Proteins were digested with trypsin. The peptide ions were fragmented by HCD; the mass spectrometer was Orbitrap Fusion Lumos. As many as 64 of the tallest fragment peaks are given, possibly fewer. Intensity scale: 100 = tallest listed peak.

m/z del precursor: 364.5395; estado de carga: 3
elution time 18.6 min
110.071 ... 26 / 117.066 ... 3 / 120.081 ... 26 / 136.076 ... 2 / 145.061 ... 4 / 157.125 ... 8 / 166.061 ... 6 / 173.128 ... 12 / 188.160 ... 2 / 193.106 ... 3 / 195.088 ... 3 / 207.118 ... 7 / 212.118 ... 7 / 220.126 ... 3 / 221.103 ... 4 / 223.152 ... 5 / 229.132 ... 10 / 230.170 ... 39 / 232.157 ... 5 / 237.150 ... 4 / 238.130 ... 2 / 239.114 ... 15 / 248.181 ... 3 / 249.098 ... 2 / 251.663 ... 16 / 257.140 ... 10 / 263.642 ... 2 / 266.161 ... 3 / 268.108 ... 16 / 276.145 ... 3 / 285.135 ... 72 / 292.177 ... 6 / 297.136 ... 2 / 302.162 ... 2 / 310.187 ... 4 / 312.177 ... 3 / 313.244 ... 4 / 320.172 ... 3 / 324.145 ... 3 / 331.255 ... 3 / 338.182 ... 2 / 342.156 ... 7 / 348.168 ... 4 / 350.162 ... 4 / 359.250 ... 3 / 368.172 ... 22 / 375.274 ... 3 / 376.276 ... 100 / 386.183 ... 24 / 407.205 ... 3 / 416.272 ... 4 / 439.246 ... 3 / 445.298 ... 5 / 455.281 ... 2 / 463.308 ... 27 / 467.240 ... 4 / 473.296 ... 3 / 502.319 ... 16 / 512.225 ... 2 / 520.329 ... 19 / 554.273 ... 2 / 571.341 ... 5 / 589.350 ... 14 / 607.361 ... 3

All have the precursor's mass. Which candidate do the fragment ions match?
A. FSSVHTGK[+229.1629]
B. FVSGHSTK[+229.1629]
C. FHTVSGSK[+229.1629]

C

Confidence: secure
Identified fragments: y1 at 376.276, y2 at 463.308, y2++ at 232.157, y3 at 520.329, y4 at 607.361, b2 at 285.135, b3 at 386.183, y1-NH3 at 359.250, y2-H2O at 445.298, y2-H2O++ at 223.152, y3-H2O at 502.319, y3-H2O++ at 251.663, y4-H2O at 589.350, b3-H2O at 368.172, b4-H2O at 467.240, b5-H2O at 554.273, a2 at 257.140, internal-SG-CO at 117.066, internal-SG at 145.061, internal-HT-H2O at 221.103, internal-HT at 239.114, internal-HTV-H2O at 320.172, internal-HTV at 338.182, imm H at 110.071, imm F at 120.081, cleaved tag at 230.170